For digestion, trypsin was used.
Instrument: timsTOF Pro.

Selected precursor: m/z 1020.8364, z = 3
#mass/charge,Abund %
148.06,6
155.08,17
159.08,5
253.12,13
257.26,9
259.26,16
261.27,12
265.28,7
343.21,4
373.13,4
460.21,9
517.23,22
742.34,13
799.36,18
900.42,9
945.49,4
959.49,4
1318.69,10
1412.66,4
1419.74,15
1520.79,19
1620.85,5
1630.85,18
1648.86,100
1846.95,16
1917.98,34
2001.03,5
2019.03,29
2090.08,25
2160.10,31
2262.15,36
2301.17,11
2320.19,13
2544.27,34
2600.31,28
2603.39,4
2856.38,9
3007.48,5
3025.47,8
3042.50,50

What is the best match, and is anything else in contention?
- [TMTpro]-SRVEEPSGTATTQPTATAATGPQGPGTGE (confidence 0.99)

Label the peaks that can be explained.
460.21 → y5
517.23 → y6
742.34 → y8
799.36 → y9
900.42 → y10
959.49 → b16++
1318.69 → b10
1412.66 → y16
1419.74 → b11
1520.79 → b12
1620.85 → a13
1630.85 → b13-H2O
1648.86 → b13
1846.95 → b15
1917.98 → b16
2001.03 → b17-H2O
2019.03 → b17
2090.08 → b18
2262.15 → b20
2301.17 → b21-H2O
2544.27 → b23

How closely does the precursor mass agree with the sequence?
Error in ppm: -3.1 (calculated m/z 1020.8395).

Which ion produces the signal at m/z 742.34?
m/z: 742.34 | Ion: y8 | Description: the last 8 residues (PQGPGTGE), charge 1+